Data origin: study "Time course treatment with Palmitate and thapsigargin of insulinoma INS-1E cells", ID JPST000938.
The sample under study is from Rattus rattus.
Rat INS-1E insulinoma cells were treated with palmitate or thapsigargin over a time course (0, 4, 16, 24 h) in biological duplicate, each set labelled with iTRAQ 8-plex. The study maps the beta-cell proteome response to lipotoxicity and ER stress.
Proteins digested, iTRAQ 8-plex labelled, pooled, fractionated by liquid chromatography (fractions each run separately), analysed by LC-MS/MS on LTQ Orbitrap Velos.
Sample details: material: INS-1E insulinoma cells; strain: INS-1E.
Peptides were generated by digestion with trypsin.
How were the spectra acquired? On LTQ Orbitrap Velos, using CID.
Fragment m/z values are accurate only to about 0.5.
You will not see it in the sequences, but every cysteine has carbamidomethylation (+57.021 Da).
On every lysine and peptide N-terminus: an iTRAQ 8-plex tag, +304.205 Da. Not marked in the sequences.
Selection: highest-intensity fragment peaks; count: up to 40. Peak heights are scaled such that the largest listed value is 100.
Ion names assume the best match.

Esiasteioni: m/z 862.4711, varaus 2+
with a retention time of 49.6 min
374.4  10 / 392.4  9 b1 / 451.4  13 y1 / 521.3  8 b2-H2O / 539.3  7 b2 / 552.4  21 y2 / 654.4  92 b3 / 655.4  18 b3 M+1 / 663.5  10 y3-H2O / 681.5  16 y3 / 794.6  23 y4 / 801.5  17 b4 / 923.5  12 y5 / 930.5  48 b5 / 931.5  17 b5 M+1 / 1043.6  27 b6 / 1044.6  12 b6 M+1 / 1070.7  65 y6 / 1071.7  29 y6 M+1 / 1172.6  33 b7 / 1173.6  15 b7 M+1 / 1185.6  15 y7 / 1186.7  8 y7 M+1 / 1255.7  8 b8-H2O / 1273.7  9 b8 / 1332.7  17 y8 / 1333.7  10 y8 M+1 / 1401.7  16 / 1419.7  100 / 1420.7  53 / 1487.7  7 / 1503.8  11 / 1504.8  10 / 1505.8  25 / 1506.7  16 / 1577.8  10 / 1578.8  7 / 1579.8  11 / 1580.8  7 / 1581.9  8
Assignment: SFDFEIETK
Match probability: 0.99
Mods: only the fixed ones | Chemical formula: C65[13C]14H122N16[15N]2O24 | Theoretical neutral mass: 1722.9290 Da | Precursor mass error: -0.8 ppm | Share of listed intensity explained: 66% | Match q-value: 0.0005 | Source protein: FACT complex subunit SSRP1 (Ssrp1, Q04931) | Observed mass: 1722.928 Da | Residues the ladder does not order: none